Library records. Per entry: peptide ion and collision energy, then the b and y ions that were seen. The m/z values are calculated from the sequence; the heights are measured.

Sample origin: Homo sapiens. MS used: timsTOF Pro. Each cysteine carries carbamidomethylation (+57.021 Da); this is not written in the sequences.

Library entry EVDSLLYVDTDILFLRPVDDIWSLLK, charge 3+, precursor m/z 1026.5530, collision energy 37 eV
229.118 Th / 42 = b2+
344.145 Th / 40 = b3+
431.177 Th / 20 = b4+
460.313 Th / 47 = y4+
544.261 Th / 100 = b5+
593.329 Th / 28 = y10++
646.392 Th / 19 = y5+
657.345 Th / 43 = b6+
671.380 Th / 39 = y11++
727.922 Th / 25 = y12++
801.456 Th / 35 = y13++
820.409 Th / 59 = b7+
857.998 Th / 29 = y14++
874.503 Th / 15 = y7+
914.540 Th / 23 = y15++
919.477 Th / 14 = b8+
947.004 Th / 26 = b16++
972.054 Th / 26 = y16++
989.530 Th / 26 = y8+
1022.578 Th / 24 = y17++
1034.504 Th / 17 = b9+
1080.091 Th / 49 = y18++
1129.625 Th / 30 = y19++
1185.651 Th / 13 = y10+
1211.157 Th / 39 = y20++
1267.699 Th / 22 = y21++
1324.241 Th / 9 = y22++
1425.270 Th / 20 = y24++

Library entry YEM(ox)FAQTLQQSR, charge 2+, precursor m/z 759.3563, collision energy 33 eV
262.151 Th / 61 = y2+
293.113 Th / 68 = b2+
390.210 Th / 100 = y3+
440.149 Th / 64 = b3+
518.268 Th / 92 = y4+
587.217 Th / 36 = b4+
631.352 Th / 63 = y5+
658.254 Th / 17 = b5+
732.400 Th / 40 = y6+
786.313 Th / 44 = b6+
860.458 Th / 64 = y7+
887.360 Th / 30 = b7+
931.496 Th / 57 = y8+
1000.444 Th / 45 = b8+
1078.564 Th / 79 = y9+
1128.503 Th / 24 = b9+
1225.599 Th / 17 = y10+
1343.594 Th / 4 = b11+

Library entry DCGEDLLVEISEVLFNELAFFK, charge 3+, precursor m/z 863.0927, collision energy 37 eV
441.250 Th / 73 = y3+
508.266 Th / 71 = y8++
512.287 Th / 87 = y4+
625.371 Th / 54 = y5+
690.240 Th / 50 = b6+
803.324 Th / 100 = b7+
868.456 Th / 97 = y7+
902.392 Th / 37 = b8+
949.519 Th / 87 = y16++
1015.525 Th / 32 = y8+
1031.435 Th / 32 = b9+
1144.519 Th / 97 = b10+

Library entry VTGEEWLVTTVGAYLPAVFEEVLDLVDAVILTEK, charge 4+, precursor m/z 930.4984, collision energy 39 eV
258.145 Th / 75 = b3+
276.155 Th / 18 = y2+
377.203 Th / 77 = y3+
387.242 Th / 60 = y7++
490.287 Th / 43 = y4+
516.230 Th / 38 = b5+
603.371 Th / 38 = y5+
664.887 Th / 100 = y12++
702.309 Th / 44 = b6+
702.440 Th / 38 = y6+
773.477 Th / 48 = y7+
815.393 Th / 60 = b7+
843.464 Th / 17 = y15++
888.504 Th / 81 = y8+
914.462 Th / 38 = b8+
987.572 Th / 9 = y9+
1015.509 Th / 58 = b9+
1050.577 Th / 60 = y19++
1100.656 Th / 34 = y10+
1107.119 Th / 46 = y20++
1116.557 Th / 30 = b10+
1215.683 Th / 40 = y11+
1272.647 Th / 38 = b12+
1328.767 Th / 40 = y12+
1343.684 Th / 82 = b13+

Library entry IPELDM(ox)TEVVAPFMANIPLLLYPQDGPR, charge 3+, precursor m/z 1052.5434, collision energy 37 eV
634.854 Th / 100 = y11++
669.331 Th / 45 = y6+
832.395 Th / 57 = y7+
945.423 Th / 74 = b8+
945.479 Th / 31 = y8+
1143.560 Th / 13 = b10+
1268.700 Th / 63 = y11+

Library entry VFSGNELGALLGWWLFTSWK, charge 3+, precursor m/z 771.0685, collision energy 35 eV
333.192 Th / 53 = y2+
420.224 Th / 38 = y3+
484.255 Th / 48 = y7++
521.272 Th / 38 = y4+
577.295 Th / 31 = y8++
605.806 Th / 52 = y9++
634.283 Th / 38 = b6+
662.348 Th / 50 = y10++
668.340 Th / 95 = y5+
747.367 Th / 80 = b7+
754.408 Th / 35 = y12++
781.424 Th / 100 = y6+
804.389 Th / 45 = b8+
875.426 Th / 15 = b9+
961.004 Th / 24 = y16++
967.504 Th / 52 = y7+
988.510 Th / 33 = b10+
989.515 Th / 36 = y17++
1101.594 Th / 21 = b11+
1153.583 Th / 19 = y8+
1158.615 Th / 21 = b12+
1210.604 Th / 28 = y9+
1323.688 Th / 41 = y10+
1344.695 Th / 16 = b13+

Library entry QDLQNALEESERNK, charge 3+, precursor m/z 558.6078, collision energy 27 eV
357.177 Th / 31 = b3+
417.257 Th / 38 = y3+
446.212 Th / 32 = y7++
502.754 Th / 36 = y8++
538.273 Th / 32 = y9++
546.299 Th / 22 = y4+
595.294 Th / 100 = y10++
599.278 Th / 18 = b5+
633.331 Th / 17 = y5+
659.323 Th / 65 = y11++
670.315 Th / 16 = b6+
715.865 Th / 30 = y12++
762.374 Th / 25 = y6+
764.355 Th / 27 = b13++
773.379 Th / 28 = y13++
783.400 Th / 16 = b7+
891.417 Th / 33 = y7+
912.442 Th / 18 = b8+
1004.501 Th / 7 = y8+
1075.538 Th / 8 = y9+